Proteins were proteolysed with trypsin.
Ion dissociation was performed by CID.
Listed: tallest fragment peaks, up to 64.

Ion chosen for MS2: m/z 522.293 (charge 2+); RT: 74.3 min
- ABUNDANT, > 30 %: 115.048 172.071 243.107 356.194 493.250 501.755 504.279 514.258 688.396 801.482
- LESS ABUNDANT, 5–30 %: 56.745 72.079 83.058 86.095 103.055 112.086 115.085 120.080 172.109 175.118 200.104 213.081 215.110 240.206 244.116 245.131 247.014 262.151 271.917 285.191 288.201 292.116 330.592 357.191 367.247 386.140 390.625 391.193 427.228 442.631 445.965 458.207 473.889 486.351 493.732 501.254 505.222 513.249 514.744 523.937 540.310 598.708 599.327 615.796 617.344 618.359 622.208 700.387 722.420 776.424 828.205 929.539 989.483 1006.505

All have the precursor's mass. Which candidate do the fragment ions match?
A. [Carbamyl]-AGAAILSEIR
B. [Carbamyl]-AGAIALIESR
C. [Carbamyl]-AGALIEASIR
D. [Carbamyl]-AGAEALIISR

B, peptide [Carbamyl]-AGAIALIESR.

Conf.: 0.90
Annotation: 175.118 y1 | 262.151 y2 | 391.193 y3 | 504.279 y4 | 688.396 y6 | 801.482 y7 | 929.539 y9 | 115.048 b1 | 172.071 b2 | 243.107 b3 | 356.194 b4 | 427.228 b5 | 540.310 b6 | 215.110 a3 | 86.095 imm. L/I | 112.086 imm. R-NH3